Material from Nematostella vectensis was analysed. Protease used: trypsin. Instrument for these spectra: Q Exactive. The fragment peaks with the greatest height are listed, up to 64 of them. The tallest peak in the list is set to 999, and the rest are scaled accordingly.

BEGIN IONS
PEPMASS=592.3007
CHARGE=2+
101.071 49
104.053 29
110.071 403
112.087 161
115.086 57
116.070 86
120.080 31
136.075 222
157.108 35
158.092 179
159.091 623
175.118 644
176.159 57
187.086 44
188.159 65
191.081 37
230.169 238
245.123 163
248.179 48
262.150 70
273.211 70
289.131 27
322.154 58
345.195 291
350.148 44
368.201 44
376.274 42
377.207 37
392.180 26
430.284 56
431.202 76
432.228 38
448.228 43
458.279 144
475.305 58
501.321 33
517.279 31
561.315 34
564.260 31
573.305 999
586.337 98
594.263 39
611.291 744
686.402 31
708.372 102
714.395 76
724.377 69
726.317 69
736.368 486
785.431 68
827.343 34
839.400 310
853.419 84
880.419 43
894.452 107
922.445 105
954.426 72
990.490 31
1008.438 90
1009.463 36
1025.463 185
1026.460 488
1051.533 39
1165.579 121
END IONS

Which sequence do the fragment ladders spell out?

The precursor ion at m/z 592.3007 carries charge 2+, so its neutral mass is 1182.587 Da.

y series, read from the C-terminus, starting from water plus a proton (19.018):
y1 175.118: +156.100 = R
y2 262.150: +87.032 = S
y3 448.228: +186.078 = W
y4 611.291: +163.063 = Y
y5 726.317: +115.026 = D
y6 839.400: +113.083 = L/I
Step from the last y ion to MH+: 344.19 = D with the terminal +229.16

Reading from the N-terminal end, the b series starts at a proton (1.007):
b1 345.195: +344.188 = D with the terminal +229.16
b2 458.279: +113.084 = L/I
b3 573.305: +115.026 = D
b4 736.368: +163.063 = Y
b5 922.445: +186.077 = W
Remainder from the last b ion to MH+ minus water: 243.14 = a gap (could be R + S, in either order)

The peptide in the match is [TMT6plex]-DLDYWSR, at 1182.587 Da by calculation. Caveat: nothing in these steps tells L from I.

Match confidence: confident
Fragment matches: imm(R-NH3) = 112.087; imm(Y) = 136.075; y1-H2O = 157.108; y1-NH3 = 158.092; imm(W) = 159.091; y1 = 175.118; tag ion = 230.169; y2-NH3 = 245.123; y2 = 262.150; int YW-CO = 322.154; b1 = 345.195; int YW = 350.148; int LDY = 392.180; a2 = 430.284; y3-NH3 = 431.202; y3 = 448.228; b2 = 458.279; b3 = 573.305; y4-NH3 = 594.263; y4 = 611.291; a4 = 708.372; y5 = 726.317; b4 = 736.368; y6 = 839.400; a5 = 894.452; b5 = 922.445